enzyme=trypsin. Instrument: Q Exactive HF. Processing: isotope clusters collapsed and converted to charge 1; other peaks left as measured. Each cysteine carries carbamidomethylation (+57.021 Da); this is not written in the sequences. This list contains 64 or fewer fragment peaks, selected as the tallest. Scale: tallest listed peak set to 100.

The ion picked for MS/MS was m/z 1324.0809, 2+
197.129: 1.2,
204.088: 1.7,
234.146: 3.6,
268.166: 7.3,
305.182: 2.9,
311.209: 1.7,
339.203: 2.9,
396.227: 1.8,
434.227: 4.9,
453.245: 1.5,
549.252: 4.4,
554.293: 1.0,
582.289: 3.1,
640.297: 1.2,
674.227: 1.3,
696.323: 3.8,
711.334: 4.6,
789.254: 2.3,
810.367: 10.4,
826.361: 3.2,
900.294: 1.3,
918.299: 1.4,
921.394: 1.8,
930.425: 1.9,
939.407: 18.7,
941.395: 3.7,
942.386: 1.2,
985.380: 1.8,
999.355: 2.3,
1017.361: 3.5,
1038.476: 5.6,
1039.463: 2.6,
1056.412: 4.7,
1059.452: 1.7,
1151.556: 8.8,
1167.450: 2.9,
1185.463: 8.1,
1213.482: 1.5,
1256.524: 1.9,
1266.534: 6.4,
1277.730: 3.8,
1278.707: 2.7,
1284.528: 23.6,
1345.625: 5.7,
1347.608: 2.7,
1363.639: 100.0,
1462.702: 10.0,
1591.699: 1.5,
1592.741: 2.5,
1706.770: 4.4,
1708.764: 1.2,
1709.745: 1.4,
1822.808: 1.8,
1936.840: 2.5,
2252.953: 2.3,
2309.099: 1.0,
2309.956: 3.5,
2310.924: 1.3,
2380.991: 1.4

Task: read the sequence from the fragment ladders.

Neutral precursor mass: 2646.147 Da, from m/z 1324.0809 at charge 2+.

y series, read from the C-terminus, starting from water plus a proton (19.018):
y2 234.146: +215.128 = a gap that fits K + S (order open)
y3 305.182: +71.036 = A
y4 434.227: +129.045 = E
y5 549.252: +115.025 = D
y6 696.323: +147.071 = F
y7 810.367: +114.044 = N
y8 939.407: +129.040 = E
y9 1038.476: +99.069 = V
y10 1151.556: +113.080 = L/I
y12 1363.639: +212.083 = a gap that fits D + P (order open)
y13 1462.702: +99.063 = V
y15 1706.770: +244.068 = a gap that fits D + E (order open)
y17 1936.840: +230.070 = tentatively D + D
Taking the last y ion from MH+ leaves 710.31 = an unassigned stretch

From a start of one proton (1.007), the b ions read from the N-terminal end:
b? 268.166: +267.159 = an unassigned stretch
b? 339.203: +71.037 = A
b? 396.227: +57.024 = G
b? 453.245: +57.018 = G
b? 582.289: +129.044 = E
b? 711.334: +129.045 = E
b? 826.361: +115.027 = D
b? 941.395: +115.034 = D
b? 1056.412: +115.017 = D
b? 1185.463: +129.051 = E
b? 1284.528: +99.065 = V
b? 1708.764: +424.236 = an unassigned stretch

Combined: [267.159]AGGEEDDDEV[212.083]LVENFDEA[215.128]. These steps give only the mass of each gap. L stands for leucine or isoleucine, which have the same mass.

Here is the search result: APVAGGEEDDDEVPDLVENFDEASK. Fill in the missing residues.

267.159 Da is APV, whose residues add up to 267.158.
212.083 Da is PD, whose residues add up to 212.080.
215.128 Da is SK, whose residues add up to 215.127.
Its calculated mass is 2646.146 Da, and the precursor gives 2646.147.

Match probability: 99%
Annotated peaks: 197.129 [internal PV] | 234.146 [y2] | 268.166 [b3] | 305.182 [y3] | 311.209 [a4] | 339.203 [b4] | 396.227 [b5] | 434.227 [y4] | 453.245 [b6] | 549.252 [y5] | 554.293 [a7] | 582.289 [b7] | 696.323 [y6] | 711.334 [b8] | 810.367 [y7] | 826.361 [b9] | 921.394 [y8-18] | 939.407 [y8] | 941.395 [b10] | 1038.476 [y9] | 1056.412 [b11] | 1151.556 [y10] | 1167.450 [b12-18] | 1185.463 [b12] | 1256.524 [a13] | 1266.534 [b13-18] | 1284.528 [b13] | 1345.625 [y12-18] | 1363.639 [y12] | 1462.702 [y13] | 1591.699 [b16-18] | 1706.770 [y15] | 1708.764 [b17] | 1936.840 [y17]